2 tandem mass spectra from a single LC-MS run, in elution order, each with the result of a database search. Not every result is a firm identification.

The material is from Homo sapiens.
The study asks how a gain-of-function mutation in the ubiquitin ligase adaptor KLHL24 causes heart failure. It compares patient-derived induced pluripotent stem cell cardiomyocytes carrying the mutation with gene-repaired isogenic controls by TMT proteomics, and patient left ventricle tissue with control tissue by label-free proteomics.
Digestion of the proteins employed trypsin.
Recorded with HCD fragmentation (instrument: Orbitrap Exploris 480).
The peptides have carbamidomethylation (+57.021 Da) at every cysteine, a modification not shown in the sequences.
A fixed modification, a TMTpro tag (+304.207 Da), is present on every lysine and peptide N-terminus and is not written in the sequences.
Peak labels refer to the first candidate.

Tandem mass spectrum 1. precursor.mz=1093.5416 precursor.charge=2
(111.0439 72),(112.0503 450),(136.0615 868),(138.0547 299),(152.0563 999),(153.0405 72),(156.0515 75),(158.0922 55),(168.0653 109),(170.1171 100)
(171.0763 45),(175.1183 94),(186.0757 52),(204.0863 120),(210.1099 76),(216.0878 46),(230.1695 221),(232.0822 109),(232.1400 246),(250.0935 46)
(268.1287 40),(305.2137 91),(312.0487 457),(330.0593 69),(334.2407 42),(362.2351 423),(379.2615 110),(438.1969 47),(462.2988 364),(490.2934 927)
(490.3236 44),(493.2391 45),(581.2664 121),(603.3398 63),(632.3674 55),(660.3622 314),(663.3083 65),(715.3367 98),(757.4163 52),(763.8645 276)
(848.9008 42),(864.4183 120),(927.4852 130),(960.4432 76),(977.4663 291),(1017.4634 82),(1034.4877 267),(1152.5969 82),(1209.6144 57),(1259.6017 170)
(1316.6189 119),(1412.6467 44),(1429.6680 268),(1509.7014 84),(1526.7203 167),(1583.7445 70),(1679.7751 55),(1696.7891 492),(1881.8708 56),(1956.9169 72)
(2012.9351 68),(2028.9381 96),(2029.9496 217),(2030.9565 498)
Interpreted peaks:
y1: 175.1183
y2: 232.1400
y5: 581.2664
y8: 864.4183
y9: 977.4663
y10: 1034.4877
y12: 1259.6017
y13: 1316.6189
y14: 1429.6680
y14 2+: 715.3367
y15: 1526.7203
y15 2+: 763.8645
y16: 1583.7445
y17: 1696.7891
y17 2+: 848.9008
b1: 362.2351
b2: 490.2934
b3: 603.3398
b4: 660.3622
b5: 757.4163
b7: 927.4852
b9: 1152.5969
b10: 1209.6144
y1-NH3: 158.0922
y9-NH3: 960.4432
y10-NH3: 1017.4634
y14-NH3: 1412.6467
y15-NH3: 1509.7014
y17-NH3: 1679.7751
a1: 334.2407
a2: 462.2988
a4: 632.3674
int(P(+15.99)G): 171.0763
int(P(+15.99)GP): 268.1287
int(P(+15.99)GPP(+15.99)G): 438.1969
int(PP(+15.99)GPQ): 493.2391
whole tag: 305.2137
Call: GQP(+15.99)GPP(+15.99)GPQGP(+15.99)P(+15.99)GIGYEGR, probability 75%; else another sequence or form, probability 25%

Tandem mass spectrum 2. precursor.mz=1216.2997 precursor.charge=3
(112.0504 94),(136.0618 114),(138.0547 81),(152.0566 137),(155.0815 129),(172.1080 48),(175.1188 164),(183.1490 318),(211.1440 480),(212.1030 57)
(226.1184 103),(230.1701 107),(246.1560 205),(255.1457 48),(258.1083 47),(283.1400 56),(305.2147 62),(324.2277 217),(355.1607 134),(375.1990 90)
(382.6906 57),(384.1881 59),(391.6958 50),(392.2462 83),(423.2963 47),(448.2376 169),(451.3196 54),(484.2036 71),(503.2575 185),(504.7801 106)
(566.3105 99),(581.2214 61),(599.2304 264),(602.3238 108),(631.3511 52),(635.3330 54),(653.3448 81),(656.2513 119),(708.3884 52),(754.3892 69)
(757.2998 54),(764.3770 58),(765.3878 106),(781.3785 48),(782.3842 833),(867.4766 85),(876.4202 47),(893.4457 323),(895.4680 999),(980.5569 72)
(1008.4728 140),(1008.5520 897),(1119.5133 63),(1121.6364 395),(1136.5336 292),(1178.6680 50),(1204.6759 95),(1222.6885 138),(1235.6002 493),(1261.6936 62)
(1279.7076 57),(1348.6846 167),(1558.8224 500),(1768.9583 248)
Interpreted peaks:
y1: 175.1188
y2: 246.1560
y3: 375.1990
y4: 503.2575
y5: 602.3238
y6: 765.3878
y7: 893.4457
y8: 1008.4728
y9: 1136.5336
y10: 1235.6002
y11: 1348.6846
y13: 1558.8224
y15: 1768.9583
b1: 392.2462
b3: 566.3105
b4: 653.3448
b5: 782.3842
b6: 895.4680
b7: 1008.5520
b8: 1121.6364
b9: 1222.6885
b10: 1279.7076
y7-NH3: 876.4202
y9-NH3: 1119.5133
b4-H2O: 635.3330
b5-H2O: 764.3770
b9-H2O: 1204.6759
b10-H2O: 1261.6936
a5: 754.3892
a6: 867.4766
a7: 980.5569
int(GP): 155.0815
int(PL-CO): 183.1490
int(PL): 211.1440
int(GPG): 212.1030
int(PGA): 226.1184
int(QE): 258.1083
int(GPGA): 283.1400
int(LPL): 324.2277
int(PGAE): 355.1607
int(PLIV): 423.2963
int(PGAEE): 484.2036
int(PGAEED): 599.2304
whole tag: 305.2147
Call: SSSSELLLTGPGAEEDPLPLIVQDQYVQEAR via the M+1 peak, probability 99%